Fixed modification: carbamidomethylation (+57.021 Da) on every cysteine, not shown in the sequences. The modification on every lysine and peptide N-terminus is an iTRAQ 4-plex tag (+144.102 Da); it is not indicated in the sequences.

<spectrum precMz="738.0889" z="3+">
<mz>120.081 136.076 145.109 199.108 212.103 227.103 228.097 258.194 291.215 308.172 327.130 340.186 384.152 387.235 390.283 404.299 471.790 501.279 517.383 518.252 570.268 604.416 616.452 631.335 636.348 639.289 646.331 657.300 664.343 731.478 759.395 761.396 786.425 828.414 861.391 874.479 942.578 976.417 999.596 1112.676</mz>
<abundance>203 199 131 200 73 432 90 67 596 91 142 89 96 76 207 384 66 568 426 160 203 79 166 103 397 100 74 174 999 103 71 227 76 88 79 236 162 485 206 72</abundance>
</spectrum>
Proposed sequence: LENYPIPELGPNDVLLK - 0.99
Modified residues: only the fixed ones
Elemental formula: C97[13C]6H166N22[15N]2O29
Theoretical neutral mass: 2211.2395 Da
Precursor error: +2.4 ppm
Explained intensity: 74%
Bonds covered: 14 of 16
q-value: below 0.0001
Order not shown by the fragments: P7-E8, P11-N12
Interpreted peaks: 291.215 [y1], 404.299 [y2], 517.383 [y3], 616.452 [y4], 731.478 [y5], 942.578 [y7], 471.790 [y7++], 999.596 [y8], 1112.676 [y9], 258.194 [b1], 387.235 [b2], 501.279 [b3], 664.343 [b4], 761.396 [b5], 874.479 [b6], 646.331 [b4-H2O], 636.348 [a4], 199.108 [PE-CO internal], 212.103 [PN internal], 227.103 [PE internal], 327.130 [PND internal], 340.186 [IPE internal], 384.152 [GPND internal], 136.076 [imm(Y)], 145.109 [cleaved tag]

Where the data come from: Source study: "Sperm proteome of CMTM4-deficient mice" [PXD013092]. The sample analysed here came from Mus musculus. Sample details: material: sperm; itraq mix: Cmtm4 knockout and wild type. Digestion of the proteins employed trypsin. The instrument was Q Exactive.